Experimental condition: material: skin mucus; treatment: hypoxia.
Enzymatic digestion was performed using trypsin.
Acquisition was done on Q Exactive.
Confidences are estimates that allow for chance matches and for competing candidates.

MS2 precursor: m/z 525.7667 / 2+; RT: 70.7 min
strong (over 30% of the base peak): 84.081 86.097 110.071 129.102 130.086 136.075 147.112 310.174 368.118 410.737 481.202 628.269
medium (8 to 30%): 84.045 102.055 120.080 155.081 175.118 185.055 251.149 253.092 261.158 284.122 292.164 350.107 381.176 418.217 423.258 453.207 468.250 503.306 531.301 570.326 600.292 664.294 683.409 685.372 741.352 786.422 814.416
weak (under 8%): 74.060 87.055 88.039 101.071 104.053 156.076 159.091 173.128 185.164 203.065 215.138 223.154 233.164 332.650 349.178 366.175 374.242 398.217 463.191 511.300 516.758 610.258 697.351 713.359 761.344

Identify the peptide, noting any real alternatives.
* DDHLFLYK, 99%

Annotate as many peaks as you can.
136.08 = immonium Y; 147.11 = y1; 86.10 = immonium L/I; 129.10 = y1-H2O; 130.09 = y1-NH3; 110.07 = immonium H; 84.08 = immonium K-NH3; 368.12 = b3; 628.27 = b5; 310.17 = y2; 481.20 = b4; 410.74 = y6 2+; 741.35 = b6; 350.11 = b3-H2O; 120.08 = immonium F; 570.33 = y4; 683.41 = y5; 261.16 = internal-LF; 423.26 = y3; 251.15 = internal-HL; 253.09 = internal-DH; 468.25 = y7 2+; 292.16 = y2-H2O; 453.21 = a4; 88.04 = a1; 463.19 = b4-H2O; 610.26 = b5-H2O; 374.24 = internal-LFL; 223.15 = internal-HL-CO; 511.30 = internal-HLFL; 713.36 = a6; 398.22 = internal-HLF; 516.76 = precursor-H2O 2+; 233.16 = internal-LF-CO; 203.07 = a2; 366.18 = internal-DHL

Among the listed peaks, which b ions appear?
b3, b4, b5 and b6.

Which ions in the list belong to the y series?
y1, y2, y3, y4, y5, y6 and y7.

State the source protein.
Hemopexin (hpxa, A0A671W147), residues 301 to 308; it is shared, with other genes numbering 1.